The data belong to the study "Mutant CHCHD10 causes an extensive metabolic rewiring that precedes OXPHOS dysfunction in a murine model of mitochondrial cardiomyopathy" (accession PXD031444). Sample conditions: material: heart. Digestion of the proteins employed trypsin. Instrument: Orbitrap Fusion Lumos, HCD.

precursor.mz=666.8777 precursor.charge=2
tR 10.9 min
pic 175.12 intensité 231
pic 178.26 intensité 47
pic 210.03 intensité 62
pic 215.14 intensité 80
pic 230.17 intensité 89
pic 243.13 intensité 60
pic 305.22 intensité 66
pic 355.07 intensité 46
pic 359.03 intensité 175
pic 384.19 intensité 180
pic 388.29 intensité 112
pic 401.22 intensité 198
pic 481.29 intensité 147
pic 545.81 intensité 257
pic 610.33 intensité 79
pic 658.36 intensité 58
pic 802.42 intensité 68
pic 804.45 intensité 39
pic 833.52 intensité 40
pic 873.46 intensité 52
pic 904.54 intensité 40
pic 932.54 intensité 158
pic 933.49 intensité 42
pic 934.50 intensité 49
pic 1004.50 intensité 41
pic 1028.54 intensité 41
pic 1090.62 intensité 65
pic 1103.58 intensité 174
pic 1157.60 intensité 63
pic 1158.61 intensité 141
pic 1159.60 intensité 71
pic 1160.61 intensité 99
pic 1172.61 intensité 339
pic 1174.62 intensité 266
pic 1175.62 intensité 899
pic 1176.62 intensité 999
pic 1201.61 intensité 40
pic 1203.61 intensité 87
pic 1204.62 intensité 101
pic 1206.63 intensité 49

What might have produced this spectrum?
LEEQK(+304.21)PER
Confidence in the match: 99%
Close rivals: nothing close

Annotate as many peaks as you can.
175.12 y1 | 215.14 a2 | 243.13 b2 | 305.22 tag ion | 384.19 y3-NH3 | 401.22 y3 | 481.29 y5²⁺ | 545.81 y6²⁺ | 610.33 y7²⁺ | 658.36 parent-NH3²⁺ | 833.52 y4 | 904.54 a5 | 932.54 b5 | 1090.62 y6

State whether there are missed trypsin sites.
It has none.

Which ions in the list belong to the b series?
b2 and b5.

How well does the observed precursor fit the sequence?
From the calculated m/z, 666.8758, an error of +2.9 ppm follows.